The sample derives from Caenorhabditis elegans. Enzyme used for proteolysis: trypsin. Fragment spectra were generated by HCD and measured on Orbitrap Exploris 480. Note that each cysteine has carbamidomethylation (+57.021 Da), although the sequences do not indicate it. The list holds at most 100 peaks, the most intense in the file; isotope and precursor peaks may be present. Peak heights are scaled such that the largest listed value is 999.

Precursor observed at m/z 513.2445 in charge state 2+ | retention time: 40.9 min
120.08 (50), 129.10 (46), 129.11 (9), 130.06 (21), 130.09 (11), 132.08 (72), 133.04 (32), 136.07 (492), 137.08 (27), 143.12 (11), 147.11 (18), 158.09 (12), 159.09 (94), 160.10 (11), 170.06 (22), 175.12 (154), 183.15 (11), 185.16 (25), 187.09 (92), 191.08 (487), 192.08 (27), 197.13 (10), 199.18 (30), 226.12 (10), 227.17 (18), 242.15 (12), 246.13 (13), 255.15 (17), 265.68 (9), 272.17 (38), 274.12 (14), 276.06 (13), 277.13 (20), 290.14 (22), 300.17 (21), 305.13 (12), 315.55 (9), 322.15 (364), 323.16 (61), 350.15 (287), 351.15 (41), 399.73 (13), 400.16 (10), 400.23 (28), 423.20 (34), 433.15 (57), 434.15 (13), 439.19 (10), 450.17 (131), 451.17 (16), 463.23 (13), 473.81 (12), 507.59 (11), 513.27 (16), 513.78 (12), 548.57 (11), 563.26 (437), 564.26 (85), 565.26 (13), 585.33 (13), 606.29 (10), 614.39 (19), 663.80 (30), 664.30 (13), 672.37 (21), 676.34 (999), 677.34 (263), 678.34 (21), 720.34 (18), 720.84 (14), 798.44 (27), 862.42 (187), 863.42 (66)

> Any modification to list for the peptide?
No modifications to list.

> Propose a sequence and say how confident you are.
YWIICDR (strong)

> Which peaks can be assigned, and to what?
175.12 y(1) +R | 290.14 y(2) +D | 450.17 y(3) +C | 563.26 y(4) +I | 676.34 y(5) +I | 862.42 y(6) +W | 350.15 b(2) +YW | 463.23 b(3) +I | 158.09 y(1)-NH3 | 433.15 y(3)-NH3 | 423.20 y(6)-NH3++ | 322.15 a(2) | 199.18 II-CO internal | 227.17 II internal | 246.13 IC-CO internal | 272.17 WI-CO internal | 274.12 IC internal | 276.06 CD internal | 300.17 WI internal | 129.11 imm R | 133.04 imm C(cam) | 136.07 imm Y | 159.09 imm W | 137.08 imm Y isotope | 160.10 imm W isotope | 323.16 a(2) isotope | 351.15 b(2) isotope | 434.15 y(3)-NH3 isotope | 564.26 y(4) isotope | 565.26 y(4) 2nd isotope | 677.34 y(5) isotope | 678.34 y(5) 2nd isotope | 863.42 y(6) isotope

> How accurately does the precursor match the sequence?
By calculation the m/z is 513.2473, which means an error of -5.4 ppm.

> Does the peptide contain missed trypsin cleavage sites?
None.

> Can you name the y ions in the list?
y1, y2, y3, y4, y5 and y6.

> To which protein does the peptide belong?
RING-type domain-containing protein (CELE_R74.8, O45722), residues 218 to 224.